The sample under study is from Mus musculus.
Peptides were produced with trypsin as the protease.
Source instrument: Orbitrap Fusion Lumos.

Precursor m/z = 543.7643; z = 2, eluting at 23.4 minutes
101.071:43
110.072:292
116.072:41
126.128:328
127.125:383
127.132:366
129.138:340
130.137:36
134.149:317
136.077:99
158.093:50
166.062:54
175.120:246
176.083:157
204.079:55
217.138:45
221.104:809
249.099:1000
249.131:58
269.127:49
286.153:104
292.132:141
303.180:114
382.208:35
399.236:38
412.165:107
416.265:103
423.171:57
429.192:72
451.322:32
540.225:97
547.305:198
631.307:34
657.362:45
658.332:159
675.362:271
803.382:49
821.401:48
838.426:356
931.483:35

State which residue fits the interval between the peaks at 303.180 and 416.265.
Taking the difference yields 113.085, in agreement with leucine or isoleucine (L/I), residue mass 113.084.

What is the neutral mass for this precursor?
Result 1085.514 Da; calc: (m/z − 1.00728) × 2.

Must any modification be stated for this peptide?
Yes. Modification list: cyclisation to pyroglutamate on the N-terminus.

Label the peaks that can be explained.
101.071: Q immonium; 110.072: H immonium; 136.077: Y immonium; 158.093: y1-17; 175.120: y1; 221.104: a2; 249.099: b2; 286.153: y2-17; 292.132: int YQ; 303.180: y2; 399.236: y3-17; 412.165: b3; 416.265: y3; 423.171: int YQM; 429.192: int HYQ; 540.225: b4; 547.305: y4; 658.332: y5-17; 675.362: y5; 821.401: y6-17; 838.426: y6

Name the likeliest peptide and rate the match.
(-17.03)-QHYQMIQR
Chance of being right: 0.99

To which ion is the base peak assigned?
m/z 249.099 represents b2, namely the first 2 residues (QH), charge 1+.

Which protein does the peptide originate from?
Diacylglycerol kinase zeta (Dgkz, Q80UP3), residues 915 to 922.

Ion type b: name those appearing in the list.
b2, b3 and b4.